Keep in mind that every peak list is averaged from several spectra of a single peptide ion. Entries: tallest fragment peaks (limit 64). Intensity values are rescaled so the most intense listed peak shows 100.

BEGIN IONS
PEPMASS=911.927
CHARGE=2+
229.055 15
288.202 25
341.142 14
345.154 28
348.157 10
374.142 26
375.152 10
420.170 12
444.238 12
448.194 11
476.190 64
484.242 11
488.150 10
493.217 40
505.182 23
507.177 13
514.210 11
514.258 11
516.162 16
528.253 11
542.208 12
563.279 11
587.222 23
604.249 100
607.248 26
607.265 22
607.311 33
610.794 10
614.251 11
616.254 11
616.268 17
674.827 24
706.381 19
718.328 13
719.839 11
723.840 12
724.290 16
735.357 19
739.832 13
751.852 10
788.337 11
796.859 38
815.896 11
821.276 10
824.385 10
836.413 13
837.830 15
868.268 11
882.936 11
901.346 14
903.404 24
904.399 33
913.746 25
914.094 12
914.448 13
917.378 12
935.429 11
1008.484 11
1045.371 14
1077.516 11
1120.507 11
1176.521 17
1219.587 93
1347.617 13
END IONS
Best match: VMNMQPSEAEVGFDLR - 99%
Mods: none
Share of listed intensity explained: 47%
Bond coverage: 9 of 15
Order not shown by the fragments: V1-M2, P6-S7, A9-E10, G12-D14, L15-R16
Ion assignments:
| m/z | ion |
|---|---|
| 288.202 | y2 |
| 607.311 | y5 |
| 706.381 | y6 |
| 1219.587 | y11 |
| 1347.617 | y12 |
| 739.832 | y13(2+) |
| 796.859 | y14(2+) |
| 345.154 | b3 |
| 476.190 | b4 |
| 604.249 | b5 |
| 788.337 | b7 |
| 917.378 | b8 |
| 587.222 | b5-NH3 |
| 448.194 | a4 |
| 903.404 | precursor-NH3(2+) |
| 374.142 | int(NMQ) |
| 505.182 | int(MNMQ) |
| 514.210 | int(PSEAE) |
| 375.152 | int(NMQ) 13C |

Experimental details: organism=Zea mays. The technique used to fragment the peptides was CID.